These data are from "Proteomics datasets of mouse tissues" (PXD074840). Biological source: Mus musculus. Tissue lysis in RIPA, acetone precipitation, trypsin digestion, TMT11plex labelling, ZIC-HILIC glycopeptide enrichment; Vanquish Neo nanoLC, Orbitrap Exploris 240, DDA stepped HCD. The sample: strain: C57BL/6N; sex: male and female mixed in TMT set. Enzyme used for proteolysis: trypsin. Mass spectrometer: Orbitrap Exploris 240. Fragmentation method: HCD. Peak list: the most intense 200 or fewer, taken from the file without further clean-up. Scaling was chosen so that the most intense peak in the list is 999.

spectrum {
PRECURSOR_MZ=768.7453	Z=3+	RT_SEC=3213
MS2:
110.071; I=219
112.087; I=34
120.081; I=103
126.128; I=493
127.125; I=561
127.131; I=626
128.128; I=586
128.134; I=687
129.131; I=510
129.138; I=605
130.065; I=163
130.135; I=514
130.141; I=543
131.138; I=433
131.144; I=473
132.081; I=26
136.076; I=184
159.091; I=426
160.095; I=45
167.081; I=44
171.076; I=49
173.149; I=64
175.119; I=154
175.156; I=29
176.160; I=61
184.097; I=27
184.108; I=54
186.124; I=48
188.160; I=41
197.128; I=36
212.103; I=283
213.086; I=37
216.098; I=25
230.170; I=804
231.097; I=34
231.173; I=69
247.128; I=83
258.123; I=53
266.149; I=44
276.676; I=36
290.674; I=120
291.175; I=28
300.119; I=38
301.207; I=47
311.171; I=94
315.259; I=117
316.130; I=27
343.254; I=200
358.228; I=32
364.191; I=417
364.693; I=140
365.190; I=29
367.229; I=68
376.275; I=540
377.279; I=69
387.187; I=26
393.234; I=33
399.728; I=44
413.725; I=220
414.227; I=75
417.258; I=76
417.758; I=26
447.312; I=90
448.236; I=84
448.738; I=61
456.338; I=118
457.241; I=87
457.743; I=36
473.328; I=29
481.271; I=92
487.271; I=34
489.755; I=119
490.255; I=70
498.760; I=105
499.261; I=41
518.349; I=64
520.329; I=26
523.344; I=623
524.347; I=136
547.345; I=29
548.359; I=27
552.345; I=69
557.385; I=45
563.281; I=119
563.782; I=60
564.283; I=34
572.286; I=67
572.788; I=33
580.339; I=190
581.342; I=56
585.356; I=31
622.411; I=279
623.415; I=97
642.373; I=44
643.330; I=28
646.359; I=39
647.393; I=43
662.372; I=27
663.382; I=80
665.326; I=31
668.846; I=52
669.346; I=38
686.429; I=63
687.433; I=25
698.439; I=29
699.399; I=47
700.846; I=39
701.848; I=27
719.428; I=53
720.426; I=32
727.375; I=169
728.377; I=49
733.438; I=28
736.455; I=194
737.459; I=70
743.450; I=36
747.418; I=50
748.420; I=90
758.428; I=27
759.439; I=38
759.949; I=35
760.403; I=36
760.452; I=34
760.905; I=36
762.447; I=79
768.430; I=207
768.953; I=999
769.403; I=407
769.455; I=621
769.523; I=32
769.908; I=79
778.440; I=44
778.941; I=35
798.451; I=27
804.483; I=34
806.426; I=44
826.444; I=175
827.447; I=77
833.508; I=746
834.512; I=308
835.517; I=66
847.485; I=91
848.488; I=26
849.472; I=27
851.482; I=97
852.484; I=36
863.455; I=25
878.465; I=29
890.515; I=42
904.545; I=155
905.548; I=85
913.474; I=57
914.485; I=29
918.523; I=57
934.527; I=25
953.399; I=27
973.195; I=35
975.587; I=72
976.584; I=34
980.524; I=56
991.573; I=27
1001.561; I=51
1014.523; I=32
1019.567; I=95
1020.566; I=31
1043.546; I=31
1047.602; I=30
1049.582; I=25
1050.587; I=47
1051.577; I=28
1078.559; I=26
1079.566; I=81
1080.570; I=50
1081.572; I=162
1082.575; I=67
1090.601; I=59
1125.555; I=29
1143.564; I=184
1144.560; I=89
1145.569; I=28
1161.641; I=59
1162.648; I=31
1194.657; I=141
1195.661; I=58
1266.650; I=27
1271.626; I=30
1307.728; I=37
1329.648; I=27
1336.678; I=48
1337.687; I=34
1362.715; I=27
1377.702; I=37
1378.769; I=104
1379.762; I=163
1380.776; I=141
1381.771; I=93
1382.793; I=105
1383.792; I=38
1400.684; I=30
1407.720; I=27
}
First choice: (+229.16)-HNVM(+15.99)VSTEWAAPNVFK(+229.16)
P(correct): 0.99
Runners-up: none close
Modifications: a TMT 6/10/11-plex tag on the N-terminus, oxidation on M4 and a TMT 6/10/11-plex tag on K16
Precursor mass error: +0.1 ppm
Intensity explained: 66%
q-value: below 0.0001
Fragment assignments: 110.071 is Imm-H, 120.081 is Imm-F, 126.128 is reporter, 127.125 is reporter, 127.131 is reporter, 128.128 is reporter, 128.134 is reporter, 129.131 is reporter, 129.138 is reporter, 130.135 is reporter, 130.141 is reporter, 131.138 is reporter, 131.144 is reporter, 159.091 is Imm-W, 160.095 is Imm-W iso1, 184.108 is internal PN-CO, 212.103 is internal PN, 213.086 is internal TE-H2O, 230.170 is intact tag, 231.097 is internal TE, 231.173 is intact tag iso1, 258.123 is internal WA, 290.674 is b3++, 291.175 is b3++ iso1, 311.171 is internal PNV, 316.130 is internal EW, 364.191 is b4++, 364.693 is b4++ iso1, 367.229 is b1, 376.275 is y1, 377.279 is y1 iso1, 413.725 is b5++, 414.227 is b5++ iso1, 417.258 is y5++, 417.758 is y5++ iso1, 448.236 is b6-H2O++, 448.738 is b6-H2O++ iso1, 457.241 is b6++, 457.743 is b6++ iso1, 481.271 is b2, 498.760 is b7-H2O++, 499.261 is b7-H2O++ iso1, 523.344 is y2, 524.347 is y2 iso1, 552.345 is a3, 563.281 is b8-H2O++, 563.782 is b8-H2O++ iso1, 564.283 is b8-H2O++ iso2, 572.286 is b8++, 572.788 is b8++ iso1, 580.339 is b3, 581.342 is b3 iso1, 622.411 is y3, 623.415 is y3 iso1, 663.382 is b4-CH4SO, 665.326 is b9++, 700.846 is b10++, 719.428 is y4-NH3, 720.426 is y4-NH3 iso1, 727.375 is b4, 728.377 is b4 iso1, 736.455 is y4, 737.459 is y4 iso1, 762.447 is b5-CH4SO, 798.451 is a5, 826.444 is b5, 827.447 is b5 iso1, 833.508 is y5, 834.512 is y5 iso1, 835.517 is y5 iso2, 849.472 is b6-CH4SO, 904.545 is y6, 905.548 is y6 iso1, 913.474 is b6, 914.485 is b6 iso1, 975.587 is y7, 976.584 is y7 iso1, 1014.523 is b7, 1079.566 is b8-CH4SO, 1080.570 is b8-CH4SO iso1, 1125.555 is b8-H2O, 1143.564 is b8, 1144.560 is b8 iso1, 1145.569 is b8 iso2, 1329.648 is b9, 1336.678 is b10-CH4SO, 1337.687 is b10-CH4SO iso1, 1400.684 is b10, 1407.720 is b11-CH4SO
Probable co-eluting peptide: (+229.16)-IITEGFEAAK(+229.16) (2+), giving 447.312 is y2, 456.338 is b2, 518.349 is y3, 557.385 is b3, 647.393 is y4, 686.429 is b4, 743.450 is b5, 851.482 is y6, 890.515 is b6, 980.524 is y7, 1019.567 is b7, 1081.572 is y8, 1090.601 is b8, 1161.641 is b9, 1194.657 is y9